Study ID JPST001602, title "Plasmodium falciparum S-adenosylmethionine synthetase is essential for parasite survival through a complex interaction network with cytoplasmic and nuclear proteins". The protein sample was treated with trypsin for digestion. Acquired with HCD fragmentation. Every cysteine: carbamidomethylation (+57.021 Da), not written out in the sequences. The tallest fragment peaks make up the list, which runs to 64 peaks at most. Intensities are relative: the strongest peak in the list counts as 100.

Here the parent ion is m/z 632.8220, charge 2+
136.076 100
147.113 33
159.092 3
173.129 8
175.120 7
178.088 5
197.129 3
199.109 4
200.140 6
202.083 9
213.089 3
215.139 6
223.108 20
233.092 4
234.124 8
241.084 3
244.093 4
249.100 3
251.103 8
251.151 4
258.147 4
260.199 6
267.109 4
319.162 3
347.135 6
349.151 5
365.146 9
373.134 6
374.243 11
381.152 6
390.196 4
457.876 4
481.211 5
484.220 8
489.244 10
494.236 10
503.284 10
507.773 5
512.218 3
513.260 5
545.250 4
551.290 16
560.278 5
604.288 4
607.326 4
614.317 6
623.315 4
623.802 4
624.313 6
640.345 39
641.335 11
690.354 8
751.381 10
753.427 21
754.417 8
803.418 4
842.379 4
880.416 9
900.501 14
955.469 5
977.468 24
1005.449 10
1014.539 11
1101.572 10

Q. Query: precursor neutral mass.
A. The calculation (m/z − 1.00728) × 2 returns 1263.629 Da.

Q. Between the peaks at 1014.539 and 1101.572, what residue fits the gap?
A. Observed difference: 87.033. Matching residue: serine (S). Residue mass: 87.032.

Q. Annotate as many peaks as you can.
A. 147.113 y1 +K, 260.199 y2 +I, 374.243 y3 +N, 503.284 y4 +E, 640.345 y5 +H, 753.427 y6 +I, 900.501 y7 +F, 1014.539 y8 +N, 507.773 y8²⁺, 1101.572 y9 +S, 551.290 y9²⁺, 251.103 b2 +YS, 365.146 b3 +N, 512.218 b4 +F, 1005.449 b8, 623.315 y5-NH3, 233.092 b2-H2O, 347.135 b3-H2O, 223.108 a2, 484.220 a4, 624.313 parent-NH3²⁺, 202.083 int(SN), 244.093 int(EN), 249.100 int(HE-H2O), 251.151 int(IH), 267.109 int(HE), 349.151 int(SNF), 381.152 int(HEN), 494.236 int(IHEN), 136.076 imm(Y)

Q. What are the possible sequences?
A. YSNFIHENIK
Chance of being right: 0.99

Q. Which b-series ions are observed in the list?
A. b2, b3, b4 and b8.

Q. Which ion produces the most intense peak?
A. It is imm(Y) at m/z 136.076: the immonium ion of tyrosine.

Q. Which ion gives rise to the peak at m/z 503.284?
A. The signal at m/z 503.284 is annotated y4: the last 4 residues (ENIK), charge 1+.